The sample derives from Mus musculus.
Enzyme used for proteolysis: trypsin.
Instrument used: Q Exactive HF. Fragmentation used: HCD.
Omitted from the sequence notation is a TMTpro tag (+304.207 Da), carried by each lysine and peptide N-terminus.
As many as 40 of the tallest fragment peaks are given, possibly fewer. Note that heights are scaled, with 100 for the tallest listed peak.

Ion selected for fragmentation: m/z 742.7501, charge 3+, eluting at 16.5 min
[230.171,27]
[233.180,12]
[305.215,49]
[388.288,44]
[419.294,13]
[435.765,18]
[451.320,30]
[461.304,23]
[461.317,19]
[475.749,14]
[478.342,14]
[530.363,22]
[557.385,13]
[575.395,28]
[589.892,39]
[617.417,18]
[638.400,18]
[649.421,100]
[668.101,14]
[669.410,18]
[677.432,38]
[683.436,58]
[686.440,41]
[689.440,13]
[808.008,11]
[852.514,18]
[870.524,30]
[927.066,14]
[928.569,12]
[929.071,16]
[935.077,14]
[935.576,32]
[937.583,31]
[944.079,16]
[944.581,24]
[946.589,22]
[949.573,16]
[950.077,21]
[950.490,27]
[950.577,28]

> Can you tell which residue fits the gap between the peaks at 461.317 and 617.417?
The gap is 156.100, which matches arginine (R), residue mass 156.101.

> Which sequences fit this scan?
{"RRS[Phospho]PS[Phospho]PKPTK": "confident"}

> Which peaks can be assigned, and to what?
cleaved tag (305.215); y1+ (451.320); b1+ (461.317); b5-H3PO4++ (475.749); y5++ (589.892); b2+ (617.417); y3+ (649.421); b3-H3PO4+ (686.440); b5-H3PO4+ (950.490)

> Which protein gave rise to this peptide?
RNA-binding protein with serine-rich domain 1 (Rnps1, Q99M28), residues 153 to 162.

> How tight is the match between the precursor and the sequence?
m/z calculated: 742.7496. Resulting error: +0.7 ppm.